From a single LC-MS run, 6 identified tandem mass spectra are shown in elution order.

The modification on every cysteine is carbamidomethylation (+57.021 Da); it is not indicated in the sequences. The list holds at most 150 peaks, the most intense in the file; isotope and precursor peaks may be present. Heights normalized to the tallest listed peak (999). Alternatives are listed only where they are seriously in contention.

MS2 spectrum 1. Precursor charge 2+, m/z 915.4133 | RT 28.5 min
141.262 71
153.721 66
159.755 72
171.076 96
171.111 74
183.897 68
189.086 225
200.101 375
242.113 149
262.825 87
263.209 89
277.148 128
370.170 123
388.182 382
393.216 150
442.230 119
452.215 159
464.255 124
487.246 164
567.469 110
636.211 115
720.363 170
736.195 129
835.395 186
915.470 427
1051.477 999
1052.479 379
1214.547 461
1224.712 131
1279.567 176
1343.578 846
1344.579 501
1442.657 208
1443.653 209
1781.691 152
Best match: STAQVEYSEDQQAM[Oxidation]VK, near certain, 99%
Modified residues: oxidation on M14
Bond coverage: 9 of 15
Assigned peaks: 393.216 [y3], 464.255 [y4], 720.363 [y6], 835.395 [y7], 1051.477 [y9], 1214.547 [y10], 1343.578 [y11], 1442.657 [y12], 189.086 [b2], 388.182 [b4], 487.246 [b5], 171.076 [b2-H2O], 242.113 [b3-H2O], 370.170 [b4-H2O], 200.101 [AQ internal], 1052.479 [y9 isotope], 1344.579 [y11 isotope], 1443.653 [y12 isotope]

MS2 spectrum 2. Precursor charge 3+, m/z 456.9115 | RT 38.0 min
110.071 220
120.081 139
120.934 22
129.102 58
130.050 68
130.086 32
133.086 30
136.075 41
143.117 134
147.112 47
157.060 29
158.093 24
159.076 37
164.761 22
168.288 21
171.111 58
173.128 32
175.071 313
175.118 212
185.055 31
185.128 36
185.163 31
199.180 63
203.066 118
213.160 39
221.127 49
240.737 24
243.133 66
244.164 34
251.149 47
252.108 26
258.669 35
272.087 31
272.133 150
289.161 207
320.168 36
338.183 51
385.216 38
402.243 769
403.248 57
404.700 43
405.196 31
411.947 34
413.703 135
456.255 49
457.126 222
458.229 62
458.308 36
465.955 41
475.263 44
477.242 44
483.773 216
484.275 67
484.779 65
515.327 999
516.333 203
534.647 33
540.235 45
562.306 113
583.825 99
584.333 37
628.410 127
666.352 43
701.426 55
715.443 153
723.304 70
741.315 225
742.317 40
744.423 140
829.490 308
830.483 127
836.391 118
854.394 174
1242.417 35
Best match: DSSLHNSLLLNR, near certain, 99%
Modified residues: none
Bond coverage: 9 of 11
Assigned peaks: 175.118 [y1], 289.161 [y2], 402.243 [y3], 515.327 [y4], 628.410 [y5], 715.443 [y6], 829.490 [y7], 483.773 [y8++], 583.825 [y10++], 203.066 [b2], 540.235 [b5], 741.315 [b7], 854.394 [b8], 158.093 [y1-NH3], 272.133 [y2-NH3], 385.216 [y3-NH3], 475.263 [y8-NH3++], 185.055 [b2-H2O], 272.087 [b3-H2O], 723.304 [b7-H2O], 836.391 [b8-H2O], 175.071 [a2], 251.149 [LH internal], 252.108 [HN internal], 320.168 [SLH-H2O internal], 338.183 [SLH internal], 110.071 [imm H], 403.248 [y3 isotope], 484.275 [y8++ isotope], 484.779 [y8++ 2nd isotope], 516.333 [y4 isotope], 742.317 [b7 isotope]

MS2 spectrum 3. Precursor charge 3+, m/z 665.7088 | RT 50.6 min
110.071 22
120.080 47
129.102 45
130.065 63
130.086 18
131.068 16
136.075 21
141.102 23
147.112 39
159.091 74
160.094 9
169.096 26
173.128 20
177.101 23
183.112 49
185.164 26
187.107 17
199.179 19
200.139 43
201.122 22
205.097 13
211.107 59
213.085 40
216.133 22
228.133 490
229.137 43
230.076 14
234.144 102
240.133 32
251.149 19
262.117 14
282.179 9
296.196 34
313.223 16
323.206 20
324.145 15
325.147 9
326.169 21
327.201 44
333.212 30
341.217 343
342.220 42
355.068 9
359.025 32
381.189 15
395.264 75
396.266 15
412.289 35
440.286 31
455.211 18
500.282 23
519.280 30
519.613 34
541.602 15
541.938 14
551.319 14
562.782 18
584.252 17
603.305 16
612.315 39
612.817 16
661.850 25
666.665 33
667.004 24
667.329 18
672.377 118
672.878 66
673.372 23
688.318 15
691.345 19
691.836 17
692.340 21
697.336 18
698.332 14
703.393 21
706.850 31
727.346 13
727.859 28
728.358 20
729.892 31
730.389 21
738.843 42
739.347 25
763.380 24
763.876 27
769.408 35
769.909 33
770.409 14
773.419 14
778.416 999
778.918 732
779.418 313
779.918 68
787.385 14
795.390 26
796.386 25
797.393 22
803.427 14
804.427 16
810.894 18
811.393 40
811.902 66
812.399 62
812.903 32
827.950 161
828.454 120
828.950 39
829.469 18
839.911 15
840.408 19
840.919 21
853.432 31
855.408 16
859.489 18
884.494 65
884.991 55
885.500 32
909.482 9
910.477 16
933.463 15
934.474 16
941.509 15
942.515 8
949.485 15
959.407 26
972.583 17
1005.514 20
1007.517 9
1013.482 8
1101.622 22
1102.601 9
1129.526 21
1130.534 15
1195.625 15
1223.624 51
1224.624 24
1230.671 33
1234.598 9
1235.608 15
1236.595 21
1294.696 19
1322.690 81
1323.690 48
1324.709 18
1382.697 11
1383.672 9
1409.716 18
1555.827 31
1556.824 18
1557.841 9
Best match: LNLVPDIEEIRPSSVVSK, near certain, 99%
Modified residues: none
Bond coverage: 14 of 17
Assigned peaks: 147.112 [y1], 234.144 [y2], 333.212 [y3], 703.393 [y7], 859.489 [y8], 972.583 [y9], 1101.622 [y10], 551.319 [y10++], 1230.671 [y11], 672.377 [y12++], 729.892 [y13++], 1555.827 [y14], 778.416 [y14++], 827.950 [y15++], 884.494 [y16++], 941.509 [y17++], 228.133 [b2], 341.217 [b3], 440.286 [b4], 129.102 [y1-H2O], 130.086 [y1-NH3], 216.133 [y2-H2O], 769.408 [y14-H2O++], 211.107 [b2-NH3], 323.206 [b3-H2O], 1005.514 [b9-H2O], 773.419 [b14-H2O++], 200.139 [a2], 313.223 [a3], 412.289 [a4], 169.096 [SV-H2O internal], 187.107 [SV internal], 213.085 [PD internal], 326.169 [PDI internal], 327.201 [NLV internal], 455.211 [PDIE internal], 584.252 [PDIEE internal], 697.336 [PDIEEI internal], 229.137 [b2 isotope], 342.220 [b3 isotope], 672.878 [y12++ isotope], 730.389 [y13++ isotope], 769.909 [y14-H2O++ isotope], 770.409 [y14-H2O++ 2nd isotope], 778.918 [y14++ isotope], 779.418 [y14++ 2nd isotope], 779.918 [y14++ 3rd isotope], 828.454 [y15++ isotope], 828.950 [y15++ 2nd isotope], 884.991 [y16++ isotope], 885.500 [y16++ 2nd isotope], 1556.824 [y14 isotope], 1557.841 [y14 2nd isotope]

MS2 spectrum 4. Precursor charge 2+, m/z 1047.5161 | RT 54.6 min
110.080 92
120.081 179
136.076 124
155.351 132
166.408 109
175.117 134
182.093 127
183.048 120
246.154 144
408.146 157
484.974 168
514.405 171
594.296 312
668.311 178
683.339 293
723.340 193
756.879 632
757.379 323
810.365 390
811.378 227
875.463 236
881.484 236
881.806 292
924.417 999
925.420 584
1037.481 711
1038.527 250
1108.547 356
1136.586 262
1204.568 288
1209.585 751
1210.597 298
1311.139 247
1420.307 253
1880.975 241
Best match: PMSQLSAAVTALNSESNFAR, very likely, 90%
Modified residues: none
Bond coverage: 9 of 19
Assigned peaks: 175.117 [y1], 246.154 [y2], 594.296 [y5], 723.340 [y6], 810.365 [y7], 924.417 [y8], 1037.481 [y9], 1108.547 [y10], 1209.585 [y11], 1038.527 [prec-H2O++], 120.081 [imm F], 925.420 [y8 isotope], 1210.597 [y11 isotope]

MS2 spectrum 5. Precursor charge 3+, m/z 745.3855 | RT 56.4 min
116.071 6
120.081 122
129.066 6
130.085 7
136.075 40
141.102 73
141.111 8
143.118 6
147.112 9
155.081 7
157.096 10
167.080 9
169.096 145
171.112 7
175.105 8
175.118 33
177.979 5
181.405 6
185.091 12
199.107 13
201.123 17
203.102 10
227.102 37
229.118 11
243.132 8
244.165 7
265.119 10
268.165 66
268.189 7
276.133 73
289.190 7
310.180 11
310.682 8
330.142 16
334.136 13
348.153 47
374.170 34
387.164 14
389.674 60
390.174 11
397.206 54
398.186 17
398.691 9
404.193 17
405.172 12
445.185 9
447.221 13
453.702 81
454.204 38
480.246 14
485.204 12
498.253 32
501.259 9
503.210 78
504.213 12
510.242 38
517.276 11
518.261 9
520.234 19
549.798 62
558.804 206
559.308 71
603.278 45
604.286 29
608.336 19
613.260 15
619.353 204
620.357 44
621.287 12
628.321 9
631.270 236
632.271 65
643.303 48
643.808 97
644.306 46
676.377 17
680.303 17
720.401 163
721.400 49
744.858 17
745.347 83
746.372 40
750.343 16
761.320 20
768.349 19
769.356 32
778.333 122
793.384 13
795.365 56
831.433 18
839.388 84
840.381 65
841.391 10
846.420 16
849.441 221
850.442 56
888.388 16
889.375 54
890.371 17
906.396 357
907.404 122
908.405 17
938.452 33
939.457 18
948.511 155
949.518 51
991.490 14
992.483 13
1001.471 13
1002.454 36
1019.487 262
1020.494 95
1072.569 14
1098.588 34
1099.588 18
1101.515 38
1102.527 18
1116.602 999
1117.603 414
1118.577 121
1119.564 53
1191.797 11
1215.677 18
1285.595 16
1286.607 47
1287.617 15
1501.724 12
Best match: PEFEQFQIVPAVETPYLAR, near certain, 99%
Modified residues: none
Bond coverage: 13 of 18
Assigned peaks: 175.118 [y1], 619.353 [y5], 310.180 [y5++], 720.401 [y6], 849.441 [y7], 948.511 [y8], 1116.602 [y10], 558.804 [y10++], 1215.677 [y11], 608.336 [y11++], 227.102 [b2], 374.170 [b3], 503.210 [b4], 631.270 [b5], 778.333 [b6], 906.396 [b7], 1019.487 [b8], 831.433 [y7-H2O], 1098.588 [y10-H2O], 549.798 [y10-H2O++], 485.204 [b4-H2O], 613.260 [b5-H2O], 888.388 [b7-H2O], 889.375 [b7-NH3], 1001.471 [b8-H2O], 1002.454 [b8-NH3], 1101.515 [b9-NH3], 199.107 [a2], 603.278 [a5], 750.343 [a6], 991.490 [a8], 141.102 [PA-CO internal], 143.118 [AV-CO internal], 169.096 [PA internal], 171.112 [AV internal], 201.123 [VE-CO internal], 229.118 [VE internal], 268.165 [VPA internal], 276.133 [QF internal], 387.164 [FEQ-H2O internal], 397.206 [PAVE internal], 404.193 [QFQ internal], 405.172 [FEQ internal], 498.253 [PAVET internal], 517.276 [QFQI internal], 120.081 [imm F], 136.075 [imm Y], 310.682 [y5++ isotope], 504.213 [b4 isotope], 559.308 [y10++ isotope], 604.286 [a5 isotope], 620.357 [y5 isotope], 632.271 [b5 isotope], 721.400 [y6 isotope], 850.442 [y7 isotope], 907.404 [b7 isotope], 908.405 [b7 2nd isotope], 949.518 [y8 isotope], 1020.494 [b8 isotope], 1099.588 [y10-H2O isotope], 1102.527 [b9-NH3 isotope], 1117.603 [y10 isotope]

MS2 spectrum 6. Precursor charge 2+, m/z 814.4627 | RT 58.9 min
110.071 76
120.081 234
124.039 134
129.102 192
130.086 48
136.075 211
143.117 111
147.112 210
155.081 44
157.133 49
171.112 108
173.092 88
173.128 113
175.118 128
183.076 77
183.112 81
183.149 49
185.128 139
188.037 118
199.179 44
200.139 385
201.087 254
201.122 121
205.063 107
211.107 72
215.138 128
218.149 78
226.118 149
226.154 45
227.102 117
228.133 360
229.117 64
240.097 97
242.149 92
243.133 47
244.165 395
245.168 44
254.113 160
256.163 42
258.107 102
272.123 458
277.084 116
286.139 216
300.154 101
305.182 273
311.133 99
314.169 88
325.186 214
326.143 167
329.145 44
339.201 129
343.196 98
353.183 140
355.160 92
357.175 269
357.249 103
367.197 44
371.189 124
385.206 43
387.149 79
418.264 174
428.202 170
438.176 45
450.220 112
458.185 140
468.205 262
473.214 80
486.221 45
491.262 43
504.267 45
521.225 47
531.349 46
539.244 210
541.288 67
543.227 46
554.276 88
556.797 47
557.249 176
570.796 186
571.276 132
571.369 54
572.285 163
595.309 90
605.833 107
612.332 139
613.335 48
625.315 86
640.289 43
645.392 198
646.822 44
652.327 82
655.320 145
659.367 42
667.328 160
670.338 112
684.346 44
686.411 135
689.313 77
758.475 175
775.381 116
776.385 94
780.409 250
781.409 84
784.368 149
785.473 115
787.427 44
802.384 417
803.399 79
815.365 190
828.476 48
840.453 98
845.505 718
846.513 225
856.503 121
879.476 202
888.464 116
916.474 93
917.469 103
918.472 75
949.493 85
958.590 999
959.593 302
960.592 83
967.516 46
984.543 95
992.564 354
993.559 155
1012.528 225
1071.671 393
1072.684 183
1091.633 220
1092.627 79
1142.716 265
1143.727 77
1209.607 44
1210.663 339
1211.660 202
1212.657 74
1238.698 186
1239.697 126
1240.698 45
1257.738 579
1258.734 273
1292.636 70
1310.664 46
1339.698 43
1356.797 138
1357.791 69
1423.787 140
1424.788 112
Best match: EAAVDAILSLNIISAK, near certain, 99%
Modified residues: none
Bond coverage: 14 of 15
Assigned peaks: 147.112 [y1], 218.149 [y2], 305.182 [y3], 418.264 [y4], 531.349 [y5], 645.392 [y6], 758.475 [y7], 845.505 [y8], 958.590 [y9], 1071.671 [y10], 1142.716 [y11], 1257.738 [y12], 1356.797 [y13], 201.087 [b2], 272.123 [b3], 371.189 [b4], 486.221 [b5], 557.249 [b6], 670.338 [b7], 1210.663 [b12], 129.102 [y1-H2O], 130.086 [y1-NH3], 200.139 [y2-H2O], 201.122 [y2-NH3], 828.476 [y8-NH3], 183.076 [b2-H2O], 254.113 [b3-H2O], 353.183 [b4-H2O], 468.205 [b5-H2O], 539.244 [b6-H2O], 652.327 [b7-H2O], 173.092 [a2], 343.196 [a4], 242.149 [AAV internal], 286.139 [AVD internal], 300.154 [DAI internal], 357.175 [AAVD internal], 846.513 [y8 isotope], 959.593 [y9 isotope], 960.592 [y9 2nd isotope], 1072.684 [y10 isotope], 1143.727 [y11 isotope], 1211.660 [b12 isotope], 1212.657 [b12 2nd isotope], 1258.734 [y12 isotope], 1357.791 [y13 isotope]

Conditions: The sample originates from Homo sapiens. Dissociation method: HCD.